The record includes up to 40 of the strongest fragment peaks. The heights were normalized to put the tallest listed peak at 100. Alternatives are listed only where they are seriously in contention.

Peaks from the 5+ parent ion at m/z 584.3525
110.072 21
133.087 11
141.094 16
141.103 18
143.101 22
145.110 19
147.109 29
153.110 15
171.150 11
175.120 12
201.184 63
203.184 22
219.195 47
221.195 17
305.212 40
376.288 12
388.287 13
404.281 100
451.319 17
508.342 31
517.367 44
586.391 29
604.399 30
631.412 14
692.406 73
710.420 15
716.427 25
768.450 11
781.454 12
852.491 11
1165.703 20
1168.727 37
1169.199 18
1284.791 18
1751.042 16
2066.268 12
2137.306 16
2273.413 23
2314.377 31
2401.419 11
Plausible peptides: {"(itraq8)-VLSPADK(itraq8)TNVK(itraq8)AAW(ox)GK(itraq8)": "90%"}
Modified residues: an iTRAQ 8-plex tag on the N-terminus, an iTRAQ 8-plex tag on K7, an iTRAQ 8-plex tag on K11, oxidation on W14 and an iTRAQ 8-plex tag on K16
Molecular formula: C104[13C]28H221N33[15N]4O35
Monoisotopic mass: 2916.7472 Da
Explained intensity: 53%
Bonds covered: 9 of 15
Source protein: Hemoglobin subunit alpha (HBA1, P69905)
Location: 2-17
Precursor neutral mass: 2916.726 Da
Ion assignments: 451.319 is y1 | 508.342 is y2 | 710.420 is y3 | 781.454 is y4 | 852.491 is y5 | 1284.791 is y6 | 2314.377 is y13 | 2401.419 is y14 | 404.281 is b1 | 517.367 is b2 | 604.399 is b3 | 2066.268 is b11 | 2137.306 is b12 | 692.406 is y3-H2O | 586.391 is b3-H2O | 376.288 is a1 | 716.427 is internal PADK(itraq8) | 305.212 is whole tag

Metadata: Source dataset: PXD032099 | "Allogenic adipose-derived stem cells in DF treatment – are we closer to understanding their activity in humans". Origin (species): Homo sapiens. Sample conditions: material: wound scraping; clinical group: neuropathic diabetic foot ulcer. Digestion protease: trypsin. Instrument for these spectra: Q Exactive. The peak lists were processed by MaxQuant, which moves fragments of known charge to their 1+ m/z.